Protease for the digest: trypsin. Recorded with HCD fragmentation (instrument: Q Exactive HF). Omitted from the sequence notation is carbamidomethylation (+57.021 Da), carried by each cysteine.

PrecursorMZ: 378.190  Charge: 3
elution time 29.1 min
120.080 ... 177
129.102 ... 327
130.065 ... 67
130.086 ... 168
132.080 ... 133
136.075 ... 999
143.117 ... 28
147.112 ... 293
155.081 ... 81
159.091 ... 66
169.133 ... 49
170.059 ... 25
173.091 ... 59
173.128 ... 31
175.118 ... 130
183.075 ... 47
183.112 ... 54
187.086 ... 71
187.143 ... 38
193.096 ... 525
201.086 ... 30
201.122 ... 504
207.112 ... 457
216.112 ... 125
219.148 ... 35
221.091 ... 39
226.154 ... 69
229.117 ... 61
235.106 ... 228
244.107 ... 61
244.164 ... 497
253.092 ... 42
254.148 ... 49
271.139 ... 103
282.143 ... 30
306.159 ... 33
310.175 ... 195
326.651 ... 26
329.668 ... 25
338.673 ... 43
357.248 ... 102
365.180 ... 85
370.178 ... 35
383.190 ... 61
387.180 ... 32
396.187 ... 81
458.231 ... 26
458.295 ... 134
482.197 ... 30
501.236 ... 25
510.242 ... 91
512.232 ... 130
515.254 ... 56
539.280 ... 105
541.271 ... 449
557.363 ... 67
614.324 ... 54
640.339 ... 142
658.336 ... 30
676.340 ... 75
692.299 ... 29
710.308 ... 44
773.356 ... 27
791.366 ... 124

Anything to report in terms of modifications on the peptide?
No, none to report.

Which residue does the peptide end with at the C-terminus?
Lysine (K)

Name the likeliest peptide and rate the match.
IDIDHTQYK
Match confidence: 99%

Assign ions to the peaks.
129.10 [y1-H2O]; 130.09 [y1-NH3]; 136.08 [immonium Y]; 147.11 [y1]; 201.12 [a2]; 229.12 [b2]; 310.18 [y2]; 329.67 [y5-H2O 2+]; 338.67 [y5 2+]; 387.18 [y6-H2O 2+]; 396.19 [y6 2+]; 482.20 [internal DHTQ]; 501.24 [y8-H2O 2+]; 510.24 [y8 2+]; 539.28 [y4]; 676.34 [y5]; 773.36 [y6-H2O]; 791.37 [y6]

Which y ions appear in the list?
y1, y2, y4, y5, y6 and y8.

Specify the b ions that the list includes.
b2.

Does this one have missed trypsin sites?
It has none.